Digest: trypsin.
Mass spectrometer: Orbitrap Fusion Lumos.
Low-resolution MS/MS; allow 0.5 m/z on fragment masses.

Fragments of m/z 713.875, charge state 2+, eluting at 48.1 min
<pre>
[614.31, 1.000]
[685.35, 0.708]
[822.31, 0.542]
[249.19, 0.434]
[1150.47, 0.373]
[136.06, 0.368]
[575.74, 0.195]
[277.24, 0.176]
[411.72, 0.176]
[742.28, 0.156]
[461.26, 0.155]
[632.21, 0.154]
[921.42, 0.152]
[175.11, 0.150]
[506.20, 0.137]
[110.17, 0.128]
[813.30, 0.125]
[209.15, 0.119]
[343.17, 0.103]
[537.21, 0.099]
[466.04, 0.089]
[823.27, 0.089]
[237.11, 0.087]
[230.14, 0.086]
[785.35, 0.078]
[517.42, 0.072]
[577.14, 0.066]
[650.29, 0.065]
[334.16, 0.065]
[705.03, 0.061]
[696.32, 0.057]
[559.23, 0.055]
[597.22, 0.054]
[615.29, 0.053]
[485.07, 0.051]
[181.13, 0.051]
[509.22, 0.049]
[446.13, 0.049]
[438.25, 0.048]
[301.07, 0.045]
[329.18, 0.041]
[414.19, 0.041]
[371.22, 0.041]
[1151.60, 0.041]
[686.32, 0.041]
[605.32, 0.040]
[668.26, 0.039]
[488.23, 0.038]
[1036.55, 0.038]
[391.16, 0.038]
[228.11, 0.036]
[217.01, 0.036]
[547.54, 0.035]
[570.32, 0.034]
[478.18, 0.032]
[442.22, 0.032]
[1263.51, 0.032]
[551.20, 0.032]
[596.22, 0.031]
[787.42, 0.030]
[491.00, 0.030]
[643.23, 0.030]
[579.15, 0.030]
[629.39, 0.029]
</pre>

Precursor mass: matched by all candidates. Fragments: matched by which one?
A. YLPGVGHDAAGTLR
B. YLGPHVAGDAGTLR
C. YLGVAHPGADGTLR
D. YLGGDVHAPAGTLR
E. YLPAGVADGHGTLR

D fits best. Matched b and y ion counts: 10 for A, 12 for B, 11 for C, 26 for D and 11 for E.

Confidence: 99%
What each peak is:
imm(H): 110.17
y1: 175.11
a2: 249.19
b2: 277.24
b3: 334.16
y7++: 343.17
y3-H2O: 371.22
b4: 391.16
y8++: 411.72
y4: 446.13
y9++: 461.26
a5: 478.18
b5-H2O: 488.23
b5: 506.20
y12++: 575.74
y6-H2O: 596.22
y6-NH3: 597.22
b6: 605.32
y6: 614.31
y6 13C: 615.29
y13++: 632.21
y7-NH3: 668.26
y7: 685.35
y7 13C: 686.32
b7: 742.28
a8: 785.35
b8: 813.30
y8: 822.31
y8 13C: 823.27
y9: 921.42
y10: 1036.55
y12: 1150.47
y12 13C: 1151.60